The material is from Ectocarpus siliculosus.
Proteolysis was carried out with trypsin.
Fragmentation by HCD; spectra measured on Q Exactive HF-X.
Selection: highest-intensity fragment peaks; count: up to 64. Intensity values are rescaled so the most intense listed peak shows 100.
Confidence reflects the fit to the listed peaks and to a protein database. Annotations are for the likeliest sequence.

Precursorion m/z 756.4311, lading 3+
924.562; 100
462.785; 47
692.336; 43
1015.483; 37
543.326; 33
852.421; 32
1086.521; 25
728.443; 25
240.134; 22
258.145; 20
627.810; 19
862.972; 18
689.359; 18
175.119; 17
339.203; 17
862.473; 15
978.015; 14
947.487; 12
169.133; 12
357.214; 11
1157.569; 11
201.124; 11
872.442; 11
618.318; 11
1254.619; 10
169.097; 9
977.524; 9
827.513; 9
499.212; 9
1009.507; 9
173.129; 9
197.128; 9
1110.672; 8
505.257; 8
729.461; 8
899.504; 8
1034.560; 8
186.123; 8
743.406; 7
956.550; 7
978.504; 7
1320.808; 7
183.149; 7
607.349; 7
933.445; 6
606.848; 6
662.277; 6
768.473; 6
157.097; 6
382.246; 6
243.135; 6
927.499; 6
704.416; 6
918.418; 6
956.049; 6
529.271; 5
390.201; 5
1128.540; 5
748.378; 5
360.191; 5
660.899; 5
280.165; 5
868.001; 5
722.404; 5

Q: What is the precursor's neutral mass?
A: Neutral mass = 3 × (m/z − 1.00728) = 2266.271 Da.

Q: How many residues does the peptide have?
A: Length: 22 residues.

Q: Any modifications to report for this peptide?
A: Yes, as follows: oxidation on M7.

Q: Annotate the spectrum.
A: 924.562 = y9+, 462.785 = y9++, 543.326 = y5+, 728.443 = y7+, 240.134 = b3-H2O+, 258.145 = b3+, 175.119 = y1+, 339.203 = b4-H2O+, 947.487 = b9+, 169.133 = int. VP-CO, 357.214 = b4+, 201.124 = int. VT, 827.513 = y8+, 173.129 = int. VT-CO, 197.128 = int. VP, 1110.672 = y11+, 899.504 = y17++, 186.123 = int. GK, 956.550 = y18++ M+1, 1320.808 = y13+, 768.473 = y15++, 157.097 = b2+, 382.246 = int. PVGK, 704.416 = y14++, 956.049 = y18++, 660.899 = y13++

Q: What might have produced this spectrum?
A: GVTVIDM(+15.99)KSPISVPVGKPTLGR [99%]
Likely co-fragmented peptide: GSDPAAYYASQLDR, charge 2, m/z 757.35; its peaks: 499.212 = b6+, 618.318 = y5+, 662.277 = b7+, 689.359 = y6+, 852.421 = y7+, 1015.483 = y8+, 1086.521 = y9+, 1254.619 = y11+